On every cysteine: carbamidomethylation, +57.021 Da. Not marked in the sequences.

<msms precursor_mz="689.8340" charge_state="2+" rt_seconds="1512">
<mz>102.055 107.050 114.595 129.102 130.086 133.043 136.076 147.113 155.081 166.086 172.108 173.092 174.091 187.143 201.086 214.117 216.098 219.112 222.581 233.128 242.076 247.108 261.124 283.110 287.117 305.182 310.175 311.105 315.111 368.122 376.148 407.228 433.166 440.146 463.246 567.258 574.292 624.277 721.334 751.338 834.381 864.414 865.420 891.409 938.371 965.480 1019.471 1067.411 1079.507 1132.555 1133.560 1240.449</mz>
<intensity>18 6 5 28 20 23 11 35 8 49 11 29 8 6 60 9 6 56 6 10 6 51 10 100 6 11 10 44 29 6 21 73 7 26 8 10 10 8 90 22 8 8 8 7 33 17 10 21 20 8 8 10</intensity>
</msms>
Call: AEVNTLCQSAGTK [99%]
Modifications: only the fixed ones; Formula: C55H95N17O22S; Calculated monoisotopic mass: 1377.6558 Da; Precursor error: -1.7 ppm; Matched intensity: 29%; Cleavages seen: 8 of 12; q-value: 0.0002; Order taken from the database: A1-E2, C7-Q8, S9-A10, G11-T12
Assignments: {"imm E": 102.055, "y1-H2O": 129.102, "y1-NH3": 130.086, "imm C(cam)": 133.043, "y1": 147.113, "a2": 173.092, "b2": 201.086, "int SAG": 216.098, "y3": 305.182, "y5": 463.246, "y6-NH3": 574.292, "y7": 751.338, "y8": 864.414, "y8+i": 865.420, "y9": 965.480, "y10": 1079.507}

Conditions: The sample was prepared from Phaeocystis antarctica. Protein digestion was performed with trypsin. Measured on Q Exactive.